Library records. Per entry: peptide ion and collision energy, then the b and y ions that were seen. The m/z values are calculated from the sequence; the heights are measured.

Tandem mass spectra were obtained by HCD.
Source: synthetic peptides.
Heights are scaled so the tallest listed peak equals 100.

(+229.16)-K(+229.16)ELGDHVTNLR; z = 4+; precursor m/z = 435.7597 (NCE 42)
175.119(59) <y1>;288.203(8) <y2>;
294.218(6) <b1²⁺>;358.739(15) <b2²⁺>;
380.226(2) <b6³⁺>;402.246(7) <y3>;
415.281(8) <b3²⁺>;443.792(8) <b4²⁺>;
501.305(100) <b5²⁺>;503.294(43) <y4>;
569.835(4) <b6²⁺>;587.428(1) <b1>;
602.362(14) <y5>;739.421(1) <y6>;
854.448(2) <y7>;911.469(1) <y8>;
1001.603(2) <b5>

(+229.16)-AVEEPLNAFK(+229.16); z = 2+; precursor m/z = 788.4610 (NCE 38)
301.207(100) <b1>;376.276(74) <y1>;
400.276(64) <b2>;459.784(2) <y6²⁺>;
523.344(44) <y2>;529.318(82) <b3>;
594.381(35) <y3>;658.361(98) <b4>;
708.424(32) <y4>;755.414(15) <b5>;
821.508(7) <y5>;868.498(15) <b6>;
918.561(76) <y6>;982.541(22) <b7>;
1047.604(13) <y7>;1053.578(15) <b8>;
1176.646(14) <y8>;1200.646(8) <b9>;
1275.715(12) <y9>

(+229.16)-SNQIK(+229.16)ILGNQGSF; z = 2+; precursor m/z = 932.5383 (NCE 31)
317.202(18) <b1>;431.245(11) <b2>;
438.198(10) <y4>;552.241(6) <y5>;
559.304(28) <b3>;571.869(53) <b6²⁺>;
609.263(7) <y6>;628.411(100) <b7²⁺>;
656.921(23) <b8²⁺>;672.388(26) <b4>;
713.943(54) <b9²⁺>;722.347(10) <y7>;
777.972(71) <b10²⁺>;806.483(46) <b11²⁺>;
849.999(52) <b12²⁺>;1029.646(23) <b5>;
1142.730(20) <b6>;1192.689(16) <y9>;
1255.814(16) <b7>;1305.773(5) <y10>;
1312.835(6) <b8>;1426.878(6) <b9>

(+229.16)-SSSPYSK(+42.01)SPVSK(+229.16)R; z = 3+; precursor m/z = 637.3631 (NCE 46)
175.119(65) <y1>;317.202(25) <b1>;
404.234(37) <b2>;408.269(12) <y5²⁺>;
491.266(100) <b3>;532.377(6) <y2>;
619.409(6) <y3>;710.411(17) <y10²⁺>;
751.382(26) <b5>;815.530(20) <y5>;
838.414(18) <b6>;902.562(14) <y6>;
1008.520(10) <b7>;1159.700(13) <y8>;
1419.816(8) <y10>

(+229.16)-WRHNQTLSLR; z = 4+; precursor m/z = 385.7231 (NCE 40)
175.119(100) <y1>;237.141(4) <b3³⁺>;
275.156(15) <b4³⁺>;286.679(13) <b2²⁺>;
288.203(14) <y2>;355.208(16) <b3²⁺>;
359.216(2) <y6²⁺>;375.235(50) <y3>;
389.219(2) <b7³⁺>;412.230(20) <b4²⁺>;
416.250(7) <b1>;476.259(10) <b5²⁺>;
488.319(14) <y4>;572.351(12) <b2>;
589.367(4) <y5>;709.410(2) <b3>

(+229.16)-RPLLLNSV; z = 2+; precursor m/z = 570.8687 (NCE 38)
118.086(11) <y1>;205.118(49) <y2>;
319.161(8) <y3>;355.250(33) <b4²⁺>;
386.271(22) <b1>;411.792(45) <b5²⁺>;
432.245(1) <y4>;468.813(100) <b6²⁺>;
483.324(2) <b2>;512.329(47) <b7²⁺>;
545.329(1) <y5>;596.408(6) <b3>;
709.492(18) <b4>;755.466(3) <y7>;
822.576(13) <b5>;936.619(13) <b6>;
1023.651(2) <b7>

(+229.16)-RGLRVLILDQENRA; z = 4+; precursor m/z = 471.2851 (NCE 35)
193.639(3) <b1²⁺>;238.164(7) <b4³⁺>;
246.156(3) <y2>;271.187(4) <b5³⁺>;
308.882(24) <b6³⁺>;346.576(26) <b7³⁺>;
356.743(5) <b4²⁺>;360.199(34) <y3>;
384.271(17) <b8³⁺>;406.277(3) <b5²⁺>;
422.613(100) <b9³⁺>;465.300(9) <b10³⁺>;
489.242(37) <y4>;508.314(3) <b11³⁺>;
519.361(35) <b7²⁺>;575.903(11) <b8²⁺>;
617.300(36) <y5>;633.416(50) <b9²⁺>;
697.446(8) <b10²⁺>;732.327(22) <y6>;
845.411(5) <y7>

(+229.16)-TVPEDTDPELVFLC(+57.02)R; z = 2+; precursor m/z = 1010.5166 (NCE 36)
175.119(8) <y1>;331.218(42) <b1>;
335.150(4) <y2>;430.286(40) <b2>;
448.234(1) <y3>;595.302(4) <y4>;
656.382(3) <b4>;694.370(1) <y5>;
771.409(12) <b5>;807.455(8) <y6>;
872.456(1) <b6>;987.483(31) <b7>;
1033.550(100) <y8>;1148.577(2) <y9>;
1213.579(5) <b9>;1249.625(9) <y10>;
1326.663(3) <b10>;1364.651(1) <y11>;
1425.731(1) <b11>;1493.694(1) <y12>;
1590.747(24) <y13>;1689.815(3) <y14>

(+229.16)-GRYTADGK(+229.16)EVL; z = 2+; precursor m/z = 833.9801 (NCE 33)
443.293(10) <b2>;447.238(4) <b6²⁺>;
606.356(2) <b3>;654.377(10) <b8²⁺>;
718.899(66) <b9²⁺>;768.433(41) <b10²⁺>;
774.492(92) <y5>;778.441(3) <b5>;
889.519(4) <y6>;893.468(100) <b6>;
950.489(2) <b7>;960.556(3) <y7>;
1061.604(4) <y8>;1224.667(7) <y9>

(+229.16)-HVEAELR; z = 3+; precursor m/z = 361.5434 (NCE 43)
175.119(60) <y1>;184.118(20) <b1²⁺>;
288.203(52) <y2>;367.229(100) <b1>;
417.246(7) <y3>;466.298(7) <b2>;
488.283(14) <y4>;595.340(2) <b3>;
617.325(10) <y5>

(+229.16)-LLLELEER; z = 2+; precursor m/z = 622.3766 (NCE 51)
175.119(96) <y1>;304.162(52) <y2>;
343.254(100) <b1>;433.204(4) <y3>;
456.338(90) <b2>;546.288(14) <y4>;
569.422(46) <b3>;675.331(3) <y5>;
698.465(41) <b4>;788.415(3) <y6>;
811.549(2) <b5>;901.499(4) <y7>

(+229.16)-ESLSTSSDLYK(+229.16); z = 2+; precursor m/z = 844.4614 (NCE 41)
359.213(89) <b1>;376.276(80) <y1>;
446.245(100) <b2>;539.339(49) <y2>;
559.329(45) <b3>;646.361(39) <b4>;
652.423(51) <y3>;747.409(16) <b5>;
767.450(9) <y4>;834.441(10) <b6>;
854.482(9) <y5>;921.473(5) <b7>;
941.514(10) <y6>;1036.500(64) <b8>;
1042.562(6) <y7>;1129.594(9) <y8>;
1149.584(8) <b9>;1242.678(2) <y9>;
1312.647(3) <b10>;1329.710(4) <y10>